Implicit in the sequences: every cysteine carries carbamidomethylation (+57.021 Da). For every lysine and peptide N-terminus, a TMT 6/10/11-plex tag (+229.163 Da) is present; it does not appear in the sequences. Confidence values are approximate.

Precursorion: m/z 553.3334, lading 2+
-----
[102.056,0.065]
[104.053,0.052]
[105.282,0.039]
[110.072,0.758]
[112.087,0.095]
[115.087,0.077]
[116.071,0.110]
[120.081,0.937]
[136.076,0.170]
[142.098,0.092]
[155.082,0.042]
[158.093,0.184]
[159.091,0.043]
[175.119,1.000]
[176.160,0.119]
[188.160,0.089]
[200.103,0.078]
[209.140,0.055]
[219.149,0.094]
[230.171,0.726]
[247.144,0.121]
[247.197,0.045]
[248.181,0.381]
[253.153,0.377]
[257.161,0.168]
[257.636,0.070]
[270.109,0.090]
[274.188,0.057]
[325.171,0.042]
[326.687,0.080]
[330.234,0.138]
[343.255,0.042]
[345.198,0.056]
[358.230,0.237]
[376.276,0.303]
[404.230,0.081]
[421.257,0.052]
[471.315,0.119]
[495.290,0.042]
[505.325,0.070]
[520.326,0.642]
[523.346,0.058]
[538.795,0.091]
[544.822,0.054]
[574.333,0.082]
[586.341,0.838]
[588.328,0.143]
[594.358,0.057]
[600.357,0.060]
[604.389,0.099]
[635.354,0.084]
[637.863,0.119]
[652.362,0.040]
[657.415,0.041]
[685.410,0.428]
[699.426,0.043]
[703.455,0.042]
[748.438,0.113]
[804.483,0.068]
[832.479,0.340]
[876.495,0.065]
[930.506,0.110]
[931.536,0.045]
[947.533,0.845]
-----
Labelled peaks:
* 112.087 = imm R-NH3
* 120.081 = imm F
* 158.093 = y1-NH3
* 175.119 = y1
* 219.149 = internal VF-CO
* 230.171 = whole tag
* 247.144 = internal VF
* 257.161 = y2-NH3
* 274.188 = y2
* 330.234 = a1
* 358.230 = b1
* 404.230 = y3-NH3
* 421.257 = y3
* 471.315 = b2
* 520.326 = y4
* 544.822 = precursor-NH3++
* 586.341 = b3
* 635.354 = y5
* 657.415 = a4
* 685.410 = b4
* 748.438 = y6
* 804.483 = a5
* 832.479 = b5
Ranking:
- QLDVFVR (99%)
Modifications: only the fixed ones
Molecular formula: C48[13C]4H85N12[15N]O13
Monoisotopic mass: 1104.6494 Da
Error: +2.5 ppm
Explained intensity: 56%
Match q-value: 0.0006
Order not fixed by the main ion series: none

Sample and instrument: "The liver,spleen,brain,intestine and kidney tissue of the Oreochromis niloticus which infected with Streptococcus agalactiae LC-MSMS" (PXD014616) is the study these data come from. Material from Oreochromis niloticus niloticus was analysed. The digesting enzyme was trypsin. Measured on Q Exactive (HCD).